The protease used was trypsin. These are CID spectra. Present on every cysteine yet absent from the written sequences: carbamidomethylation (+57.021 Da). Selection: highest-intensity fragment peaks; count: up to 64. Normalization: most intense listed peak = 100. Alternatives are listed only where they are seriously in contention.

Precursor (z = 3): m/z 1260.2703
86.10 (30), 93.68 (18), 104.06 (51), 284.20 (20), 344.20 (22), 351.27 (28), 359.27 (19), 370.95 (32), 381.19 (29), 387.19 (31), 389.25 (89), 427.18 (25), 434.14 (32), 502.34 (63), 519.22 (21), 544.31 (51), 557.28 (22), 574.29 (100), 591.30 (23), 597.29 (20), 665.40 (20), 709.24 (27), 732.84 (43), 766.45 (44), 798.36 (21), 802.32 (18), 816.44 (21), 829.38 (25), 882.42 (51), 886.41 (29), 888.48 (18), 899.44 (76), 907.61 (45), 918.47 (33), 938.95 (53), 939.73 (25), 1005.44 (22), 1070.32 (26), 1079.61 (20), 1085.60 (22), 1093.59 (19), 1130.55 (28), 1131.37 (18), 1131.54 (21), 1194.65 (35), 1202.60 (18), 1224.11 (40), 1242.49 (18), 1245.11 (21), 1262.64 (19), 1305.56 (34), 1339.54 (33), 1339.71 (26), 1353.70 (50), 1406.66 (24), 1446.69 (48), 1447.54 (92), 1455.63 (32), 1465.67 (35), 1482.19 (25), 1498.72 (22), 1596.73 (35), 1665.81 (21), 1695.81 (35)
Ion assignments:
m/z 389.25: y_3 +TLR
m/z 502.34: y_4 +L
m/z 665.40: y_5 +Y
m/z 766.45: y_6 +T
m/z 1079.61: y_9 +AEL
m/z 1194.65: y_10 +D
m/z 1498.72: y_13 +CSG
m/z 886.41: y_16^2+ +GTD
m/z 1482.19: y_27^2+
m/z 344.20: b_3 +MIV
m/z 574.29: b_5 +TE
m/z 1131.54: b_10
m/z 1202.60: b_11 +A
m/z 1596.73: y_14-NH3
m/z 798.36: y_14-H2O^2+
m/z 899.44: b_8-H2O
m/z 1446.69: b_13-H2O
m/z 284.20: LLG internal
m/z 387.19: TDVA internal
m/z 434.14: GTDC internal
m/z 86.10: imm. L/I
m/z 104.06: imm. M
Sequences that fit: {"MIVTEEITDVADFMVSLLGTDCSGDAELTYLTLR": 0.90}
Theoretical neutral mass: 3777.8039 Da; Precursor mass error: -3.9 ppm; Share of listed intensity explained: 40%; Bonds covered: 13 of 33; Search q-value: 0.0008; Residues the ladder does not order: M1-V3, T4-E5, E6-I7, T8-V10, D12-L18, G19-D21, C22-G24, A26-L28, T32-R34